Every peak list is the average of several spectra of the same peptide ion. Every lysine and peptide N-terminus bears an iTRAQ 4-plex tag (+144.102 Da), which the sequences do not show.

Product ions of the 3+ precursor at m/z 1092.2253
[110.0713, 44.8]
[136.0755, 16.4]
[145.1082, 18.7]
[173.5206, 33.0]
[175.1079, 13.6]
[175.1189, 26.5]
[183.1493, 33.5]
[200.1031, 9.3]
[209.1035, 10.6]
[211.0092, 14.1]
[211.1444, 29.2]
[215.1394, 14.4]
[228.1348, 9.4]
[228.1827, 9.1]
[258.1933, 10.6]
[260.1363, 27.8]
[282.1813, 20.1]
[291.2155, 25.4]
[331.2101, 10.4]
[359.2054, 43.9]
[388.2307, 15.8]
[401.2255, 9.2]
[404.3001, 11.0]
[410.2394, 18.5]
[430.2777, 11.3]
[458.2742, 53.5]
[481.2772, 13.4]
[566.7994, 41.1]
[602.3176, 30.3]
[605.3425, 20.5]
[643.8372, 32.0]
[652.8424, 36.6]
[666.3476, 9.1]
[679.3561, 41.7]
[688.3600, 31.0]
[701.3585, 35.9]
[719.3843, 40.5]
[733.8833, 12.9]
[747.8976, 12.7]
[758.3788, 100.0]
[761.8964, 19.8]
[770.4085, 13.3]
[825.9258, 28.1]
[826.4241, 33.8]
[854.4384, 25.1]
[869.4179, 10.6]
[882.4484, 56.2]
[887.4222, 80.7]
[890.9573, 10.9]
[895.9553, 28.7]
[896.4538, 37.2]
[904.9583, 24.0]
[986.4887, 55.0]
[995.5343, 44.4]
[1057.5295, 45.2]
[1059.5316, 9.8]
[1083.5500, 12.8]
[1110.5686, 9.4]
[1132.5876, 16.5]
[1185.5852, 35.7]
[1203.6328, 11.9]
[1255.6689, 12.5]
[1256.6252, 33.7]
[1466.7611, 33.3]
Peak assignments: y1 = 175.1189; y3 = 388.2307; y6 = 701.3585; y7 = 758.3788; y8 = 887.4222; y9 = 986.4887; y10 = 1057.5295; y11 = 1185.5852; y12 = 1256.6252; y14 = 1466.7611; y14++ = 733.8833; b1 = 260.1363; b2 = 359.2054; b3 = 458.2742; b4 = 605.3425; b5 = 719.3843; b6 = 882.4484; b7 = 995.5343; b8 = 1132.5876; b8++ = 566.7994; b9 = 1203.6328; b9++ = 602.3176; b10++ = 652.8424; b11++ = 688.3600; b12++ = 761.8964; b13++ = 825.9258; b14++ = 854.4384; b15++ = 904.9583; y8-H2O = 869.4179; b10-H2O++ = 643.8372; b11-H2O++ = 679.3561; b15-H2O++ = 895.9553; b15-NH3++ = 896.4538; a2 = 331.2101; a3 = 430.2777; int. PL-CO = 183.1493; int. AQ = 200.1031; int. HA = 209.1035; int. PL = 211.1444; int. PLA = 282.1813; int. PLAQ = 410.2394; int. PLAQA = 481.2772; H immonium = 110.0713; Y immonium = 136.0755; cleaved tag = 145.1082; b13++ M+1 = 826.4241
Interpretation: DVVFNYLHATAFQGTPLAQAVEGPSENVR (0.99)
Intensity explained: 86%; Cleavages seen: 24 of 28

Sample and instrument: The sample analysed here came from Plasmodium falciparum. Method used for fragmentation: HCD.